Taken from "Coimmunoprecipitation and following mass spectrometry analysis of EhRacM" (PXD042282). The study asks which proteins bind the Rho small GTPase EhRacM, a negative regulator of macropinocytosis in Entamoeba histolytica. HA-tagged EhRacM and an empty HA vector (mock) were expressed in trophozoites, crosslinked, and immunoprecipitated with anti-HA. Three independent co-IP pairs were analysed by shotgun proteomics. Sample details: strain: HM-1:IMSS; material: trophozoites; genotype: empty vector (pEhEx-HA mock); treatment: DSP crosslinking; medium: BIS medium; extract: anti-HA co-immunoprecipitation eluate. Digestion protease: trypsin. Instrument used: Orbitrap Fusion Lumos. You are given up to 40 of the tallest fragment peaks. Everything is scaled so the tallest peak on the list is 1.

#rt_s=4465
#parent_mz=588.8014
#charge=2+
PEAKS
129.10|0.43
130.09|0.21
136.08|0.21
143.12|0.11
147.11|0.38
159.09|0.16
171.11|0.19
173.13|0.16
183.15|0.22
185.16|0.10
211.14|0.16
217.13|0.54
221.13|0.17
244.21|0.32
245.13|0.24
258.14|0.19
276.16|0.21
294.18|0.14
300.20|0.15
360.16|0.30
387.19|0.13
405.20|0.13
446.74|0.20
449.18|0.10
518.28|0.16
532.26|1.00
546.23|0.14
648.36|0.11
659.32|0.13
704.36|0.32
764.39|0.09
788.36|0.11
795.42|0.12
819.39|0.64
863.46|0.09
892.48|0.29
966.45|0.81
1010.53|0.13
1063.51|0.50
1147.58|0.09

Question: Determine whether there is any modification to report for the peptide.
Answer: Nope.

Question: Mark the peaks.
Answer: 532.26 is y8++, 966.45 is y7, 819.39 is y6, 217.13 is internal PF-CO, 1063.51 is y8, 129.10 is y1-H2O, 147.11 is y1, 704.36 is y5, 360.16 is internal PFD, 245.13 is internal PF, 183.15 is a2, 130.09 is y1-NH3, 276.16 is y2, 258.14 is y2-H2O, 518.28 is y4, 159.09 is imm(W), 211.14 is b2, 546.23 is internal PFDW, 405.20 is y3, 387.19 is y3-H2O, 659.32 is b5, 788.36 is internal PFDWLE, 449.18 is internal FDW

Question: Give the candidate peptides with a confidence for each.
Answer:
1. IPFDWLEEK [0.99]
Probable second peptide in the scan: IGVFAQHFVDQLNFK (3+, m/z 588.32): 171.11 is b2, 294.18 is y2, 764.39 is y6, 863.46 is y7, 1010.53 is y8, 1147.58 is y9